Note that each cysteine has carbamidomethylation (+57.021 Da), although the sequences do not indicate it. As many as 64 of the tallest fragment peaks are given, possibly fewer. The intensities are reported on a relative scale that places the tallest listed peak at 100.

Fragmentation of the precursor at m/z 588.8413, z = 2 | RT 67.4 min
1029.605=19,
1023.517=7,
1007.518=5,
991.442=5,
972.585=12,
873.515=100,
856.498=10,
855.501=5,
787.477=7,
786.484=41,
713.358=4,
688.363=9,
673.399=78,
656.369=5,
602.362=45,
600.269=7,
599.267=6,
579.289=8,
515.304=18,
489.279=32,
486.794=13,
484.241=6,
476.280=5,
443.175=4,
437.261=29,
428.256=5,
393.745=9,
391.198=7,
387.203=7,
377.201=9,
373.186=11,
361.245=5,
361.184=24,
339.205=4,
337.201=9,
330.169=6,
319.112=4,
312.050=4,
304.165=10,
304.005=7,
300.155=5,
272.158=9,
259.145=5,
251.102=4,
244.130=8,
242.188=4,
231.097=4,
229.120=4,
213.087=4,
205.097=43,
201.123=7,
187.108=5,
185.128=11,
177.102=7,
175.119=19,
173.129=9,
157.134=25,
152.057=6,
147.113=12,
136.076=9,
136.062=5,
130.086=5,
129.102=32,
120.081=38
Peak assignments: 120.08 imm F | 157.13 internal-LA-CO | 173.13 internal-SL-CO | 175.12 y1 | 177.10 a2 | 185.13 internal-LA | 187.11 internal-VS | 201.12 internal-SL | 205.10 b2 | 242.19 internal-LK | 244.13 internal-GVS | 272.16 internal-SLA | 304.17 b3 | 337.20 y6²⁺ | 361.18 y3 | 373.19 b4-H2O | 391.20 b4 | 393.75 y7²⁺ | 428.26 b9-H2O²⁺ | 437.26 b9²⁺ | 486.79 y9²⁺ | 489.28 y4 | 515.30 y10²⁺ | 602.36 y5 | 656.37 y6-NH3 | 673.40 y6 | 786.48 y7 | 855.50 b9-H2O | 856.50 b9-NH3 | 873.52 b9 | 972.59 y9 | 1029.61 y10
Call: FGVSLALKGER (confidence 99%)
Modifications: none; Chemical formula: C53H89N15O15; Explained intensity: 76%; Backbone bonds with an ion: 10 of 10; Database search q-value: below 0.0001; Protein match: Small ribosomal subunit protein uS4 (rpsD, A0AAI8QGD9); Measured neutral mass: 1175.668 Da

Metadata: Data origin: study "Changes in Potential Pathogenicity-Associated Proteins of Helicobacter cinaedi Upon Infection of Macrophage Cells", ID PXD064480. The material is from Helicobacter cinaedi CCUG 18818 = ATCC BAA-847. Conditions of this sample: strain: ATCC BAA-847. Digestion was done with trypsin. Instrument = Q Exactive HF.